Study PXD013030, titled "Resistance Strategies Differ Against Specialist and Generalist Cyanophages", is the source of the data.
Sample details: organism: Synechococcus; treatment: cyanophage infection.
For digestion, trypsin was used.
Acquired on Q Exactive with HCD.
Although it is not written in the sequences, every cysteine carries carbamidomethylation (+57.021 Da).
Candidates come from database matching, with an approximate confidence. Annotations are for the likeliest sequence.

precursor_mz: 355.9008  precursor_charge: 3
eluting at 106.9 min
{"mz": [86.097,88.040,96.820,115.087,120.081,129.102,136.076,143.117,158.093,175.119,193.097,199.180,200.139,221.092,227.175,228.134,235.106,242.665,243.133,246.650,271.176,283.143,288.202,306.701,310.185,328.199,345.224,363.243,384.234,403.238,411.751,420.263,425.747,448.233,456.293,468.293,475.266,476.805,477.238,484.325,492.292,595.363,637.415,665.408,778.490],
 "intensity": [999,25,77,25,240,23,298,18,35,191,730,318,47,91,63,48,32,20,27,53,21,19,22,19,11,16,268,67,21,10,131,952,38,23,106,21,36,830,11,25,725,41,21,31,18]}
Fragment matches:
- imm(L/I), 86.097
- y1-NH3, 158.093
- y1, 175.119
- a2, 199.180
- int. LN-CO, 200.139
- b2, 227.175
- int. LN, 228.134
- y2-NH3, 271.176
- y2, 288.202
- y5²⁺, 306.701
- b6-H2O²⁺, 345.224
- y6²⁺, 363.243
- int. NIR, 384.234
- y7-NH3²⁺, 411.751
- y7²⁺, 420.263
- y4, 456.293
- y8-NH3²⁺, 468.293
- y8²⁺, 476.805
- y5-NH3, 595.363
- b7, 778.490
Interpretation: LLNIRPALR 0.99
Calculated monoisotopic mass: 1064.6818 Da
Precursor mass error: -1.2 ppm
Cleavages seen: 7 of 8
Neutral mass: 1064.681 Da